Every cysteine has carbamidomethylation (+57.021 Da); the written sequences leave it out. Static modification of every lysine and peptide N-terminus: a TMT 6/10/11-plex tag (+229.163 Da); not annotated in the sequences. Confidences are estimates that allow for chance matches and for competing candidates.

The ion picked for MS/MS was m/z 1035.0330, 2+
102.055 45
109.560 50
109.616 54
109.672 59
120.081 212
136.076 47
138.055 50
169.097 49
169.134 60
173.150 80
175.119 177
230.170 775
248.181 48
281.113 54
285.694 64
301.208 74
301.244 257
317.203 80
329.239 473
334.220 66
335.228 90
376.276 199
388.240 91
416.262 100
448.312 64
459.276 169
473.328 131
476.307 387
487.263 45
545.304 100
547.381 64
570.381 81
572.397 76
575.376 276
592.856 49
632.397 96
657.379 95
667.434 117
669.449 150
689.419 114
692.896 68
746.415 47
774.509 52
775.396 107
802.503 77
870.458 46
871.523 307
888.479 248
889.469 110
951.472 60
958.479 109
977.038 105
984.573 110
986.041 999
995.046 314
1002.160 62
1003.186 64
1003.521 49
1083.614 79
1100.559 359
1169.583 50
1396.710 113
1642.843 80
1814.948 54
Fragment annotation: 175.119: y1 | 416.262: y3 | 545.304: y4 | 775.396: y6 | 888.479: y7 | 1100.559: y9 | 329.239: b1 | 476.307: b2 | 575.376: b3 | 632.397: b4 | 689.419: b5 | 802.503: b6 | 1169.583: y10-H3PO4 | 1396.710: y13-H3PO4 | 1642.843: y15-H3PO4 | 871.523: b7-H3PO4 | 1083.614: b9-H3PO4 | 301.244: a1 | 448.312: a2 | 547.381: a3 | 774.509: a6 | 986.041: precursor-H3PO4(2+) | 102.055: Imm-E | 120.081: Imm-F | 230.170: whole tag
Assignment: VFVGGLS[Phospho]PDITEEQLR
Estimated confidence: very high, 99%
Share of listed intensity explained: 63%
Backbone bonds with an ion: 12 of 15
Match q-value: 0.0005
Protein match: Heterogeneous nuclear ribonucleoprotein D-like isoform X1 (hnrnpdl, A0AC58GJC7)
Protein positions: 117-132
Neutral mass: 2068.051 Da
Order not fixed by the main ion series: P8-D9, T11-E12, Q14-L15

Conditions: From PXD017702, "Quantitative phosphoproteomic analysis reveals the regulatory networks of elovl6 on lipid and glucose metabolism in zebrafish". Species: Danio rerio. Conditions of this sample: material: liver; extract: IMAC phosphopeptide enrichment; tmt mix: wild type and elovl6 knockout livers. Proteolysis: trypsin. Instrument used: Q Exactive Plus. Fragmentation used: HCD.